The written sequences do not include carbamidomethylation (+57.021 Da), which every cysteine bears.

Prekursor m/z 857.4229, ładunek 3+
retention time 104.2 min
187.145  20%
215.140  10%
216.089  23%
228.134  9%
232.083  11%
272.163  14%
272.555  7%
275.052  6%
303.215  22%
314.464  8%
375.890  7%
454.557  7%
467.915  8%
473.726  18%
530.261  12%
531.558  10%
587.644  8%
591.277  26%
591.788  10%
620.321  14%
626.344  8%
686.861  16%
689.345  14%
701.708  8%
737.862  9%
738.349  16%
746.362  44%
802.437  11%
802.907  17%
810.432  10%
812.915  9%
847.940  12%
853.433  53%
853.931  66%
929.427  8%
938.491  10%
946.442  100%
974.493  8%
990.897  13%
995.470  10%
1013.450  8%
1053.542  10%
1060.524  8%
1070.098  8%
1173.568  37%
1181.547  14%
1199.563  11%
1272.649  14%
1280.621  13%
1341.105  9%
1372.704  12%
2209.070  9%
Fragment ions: 620.321: y5 | 946.442: y8 | 473.726: y8^2 | 530.261: y9^2 | 1173.568: y10 | 1272.649: y11 | 1013.450: b10 | 1199.563: b12 | 812.915: b16^2 | 929.427: y8-NH3 | 1181.547: b12-H2O | 1280.621: b13-H2O
Candidate peptides: {"LAADHTSESTVSVVNLPNDEMKGR": 0.90}
Formula: C106H176N32O40S
Theoretical neutral mass: 2569.2442 Da
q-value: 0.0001
Protein: Ribonuclease Y (rny, P67277)
Taxon: Staphylococcus aureus
Observed mass: 2569.247 Da

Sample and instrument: Source species: Staphylococcus aureus. Digestion of the proteins employed trypsin.